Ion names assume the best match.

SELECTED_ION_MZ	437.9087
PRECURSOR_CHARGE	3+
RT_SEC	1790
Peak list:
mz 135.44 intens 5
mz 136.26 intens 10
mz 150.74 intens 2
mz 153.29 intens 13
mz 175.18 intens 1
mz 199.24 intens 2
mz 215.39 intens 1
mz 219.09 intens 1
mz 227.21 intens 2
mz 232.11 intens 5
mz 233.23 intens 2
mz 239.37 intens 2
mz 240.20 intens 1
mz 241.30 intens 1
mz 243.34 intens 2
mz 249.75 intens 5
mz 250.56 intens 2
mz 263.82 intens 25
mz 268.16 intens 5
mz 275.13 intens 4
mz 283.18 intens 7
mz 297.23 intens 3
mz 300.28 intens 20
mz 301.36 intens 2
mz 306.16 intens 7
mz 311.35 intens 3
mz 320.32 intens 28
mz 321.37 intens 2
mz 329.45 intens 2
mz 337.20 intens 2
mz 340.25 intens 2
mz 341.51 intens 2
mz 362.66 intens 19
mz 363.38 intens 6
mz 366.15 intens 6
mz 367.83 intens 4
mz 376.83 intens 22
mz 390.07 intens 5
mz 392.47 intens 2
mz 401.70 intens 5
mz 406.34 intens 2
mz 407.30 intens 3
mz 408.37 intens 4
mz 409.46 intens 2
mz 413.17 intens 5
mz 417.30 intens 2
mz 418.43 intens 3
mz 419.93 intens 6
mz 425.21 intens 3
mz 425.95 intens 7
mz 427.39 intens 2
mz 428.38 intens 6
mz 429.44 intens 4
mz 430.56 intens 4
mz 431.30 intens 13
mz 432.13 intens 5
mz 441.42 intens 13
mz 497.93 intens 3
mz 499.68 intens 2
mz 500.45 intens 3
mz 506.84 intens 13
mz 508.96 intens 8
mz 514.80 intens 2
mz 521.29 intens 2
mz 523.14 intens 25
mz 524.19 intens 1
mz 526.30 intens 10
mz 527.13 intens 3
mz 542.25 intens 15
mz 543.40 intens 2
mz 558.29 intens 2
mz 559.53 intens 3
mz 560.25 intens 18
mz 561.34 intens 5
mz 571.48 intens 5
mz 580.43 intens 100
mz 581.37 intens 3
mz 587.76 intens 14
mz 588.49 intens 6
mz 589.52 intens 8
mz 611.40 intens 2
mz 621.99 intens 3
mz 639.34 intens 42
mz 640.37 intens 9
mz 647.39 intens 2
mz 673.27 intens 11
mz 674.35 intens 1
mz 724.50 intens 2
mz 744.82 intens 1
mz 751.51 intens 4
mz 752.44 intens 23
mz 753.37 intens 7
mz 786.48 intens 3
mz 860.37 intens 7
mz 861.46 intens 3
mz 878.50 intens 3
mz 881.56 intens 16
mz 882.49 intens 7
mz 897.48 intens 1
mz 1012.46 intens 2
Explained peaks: 580.43 [b9++] | 639.34 [b5] | 320.32 [b5++] | 263.82 [b4++] | 523.14 [b8++] | 752.44 [b6] | 376.83 [b6++] | 300.28 [b2] | 560.25 [y4] | 881.56 [b7] | 542.25 [y4-H2O] | 587.76 [y9++] | 441.42 [b7++] | 431.30 [y3] | 506.84 [y8++] | 153.29 [y1] | 673.27 [y5] | 526.30 [b4] | 640.37 [b5 iso1] | 283.18 [b2-NH3] | 882.49 [b7 iso1] | 753.37 [b6 iso1] | 432.13 [y3 iso1] | 561.34 [y4 iso1] | 268.16 [y2] | 527.13 [b4 iso1] | 786.48 [y6] | 543.40 [y4-H2O iso1] | 337.20 [y5++] | 674.35 [y5 iso1]
Assignment: HR[Label:13C(6)]PELIEYDK[Label:13C(6)]
Reliability: near certain
Modifications: a heavy SILAC label on R2 and a heavy SILAC label on K10
Mass error: +1.6 ppm
Bonds covered: 8 of 9
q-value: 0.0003
Protein: Alpha-actinin-4 (Actn4, P57780)
Taxon: Mus musculus
Residues the ladder does not order: P3-E4

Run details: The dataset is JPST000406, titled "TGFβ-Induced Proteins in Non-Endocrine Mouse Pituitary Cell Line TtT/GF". Sample source (organism): Mus musculus. Conditions of this sample: strain: TtT/GF; material: cultured cells; silac mix: vehicle (light) and TGFβ (heavy); fraction: fraction 7. Enzyme used for proteolysis: trypsin. Acquisition instrument: LTQ Orbitrap. Low-resolution MS/MS; allow 0.5 m/z on fragment masses.